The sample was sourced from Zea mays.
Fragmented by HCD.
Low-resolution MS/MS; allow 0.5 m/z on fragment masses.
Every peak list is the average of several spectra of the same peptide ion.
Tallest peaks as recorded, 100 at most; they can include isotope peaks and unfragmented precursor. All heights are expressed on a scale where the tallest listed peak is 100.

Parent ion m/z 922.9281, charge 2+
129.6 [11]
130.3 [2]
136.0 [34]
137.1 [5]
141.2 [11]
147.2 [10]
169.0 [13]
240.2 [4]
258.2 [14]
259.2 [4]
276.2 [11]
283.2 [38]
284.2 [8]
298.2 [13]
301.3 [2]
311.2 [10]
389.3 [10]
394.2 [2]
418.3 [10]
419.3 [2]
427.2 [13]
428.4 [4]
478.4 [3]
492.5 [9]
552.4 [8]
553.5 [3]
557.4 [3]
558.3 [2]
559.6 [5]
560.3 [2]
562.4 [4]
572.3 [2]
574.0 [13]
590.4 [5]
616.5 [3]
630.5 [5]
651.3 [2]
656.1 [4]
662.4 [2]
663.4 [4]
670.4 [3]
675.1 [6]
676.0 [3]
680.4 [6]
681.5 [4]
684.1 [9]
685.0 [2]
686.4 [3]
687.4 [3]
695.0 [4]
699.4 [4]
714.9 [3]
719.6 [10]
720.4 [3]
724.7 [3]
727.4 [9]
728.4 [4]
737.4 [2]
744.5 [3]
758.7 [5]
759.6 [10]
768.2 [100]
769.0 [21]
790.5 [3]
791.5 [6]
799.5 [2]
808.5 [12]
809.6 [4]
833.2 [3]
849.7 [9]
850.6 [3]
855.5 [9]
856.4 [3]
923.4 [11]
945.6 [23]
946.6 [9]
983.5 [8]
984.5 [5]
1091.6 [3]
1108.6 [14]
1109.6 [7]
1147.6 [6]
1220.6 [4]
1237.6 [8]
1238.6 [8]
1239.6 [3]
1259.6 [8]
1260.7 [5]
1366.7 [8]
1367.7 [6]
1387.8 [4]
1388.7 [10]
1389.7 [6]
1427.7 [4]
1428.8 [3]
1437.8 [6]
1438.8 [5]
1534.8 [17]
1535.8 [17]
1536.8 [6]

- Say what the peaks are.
  147.2 y1
276.2 y2
389.3 y3
552.4 y4
680.4 y5
808.5 y6
945.6 y7
1108.6 y8
1237.6 y9
1366.7 y10
684.1 y10^2+
1437.8 y11
719.6 y11^2+
1534.8 y12
768.2 y12^2+
849.7 y13^2+
311.2 b2
737.4 b6
258.2 y2-18
662.4 y5-18
663.4 y5-17
790.5 y6-18
791.5 y6-17
1091.6 y8-17
1220.6 y9-17
590.4 b5-18
1147.6 b9-18
283.2 a2
136.0 Y immonium
553.5 y4 isotope
809.6 y6 isotope
946.6 y7 isotope
1109.6 y8 isotope
1238.6 y9 isotope
1367.7 y10 isotope
1535.8 y12 isotope

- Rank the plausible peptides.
  FYPAEEYHQQYLEK
Match confidence: 99%

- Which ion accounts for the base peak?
  The ion observed at m/z 768.2 is y12^2+. It represents the last 12 residues (PAEEYHQQYLEK), charge 2+.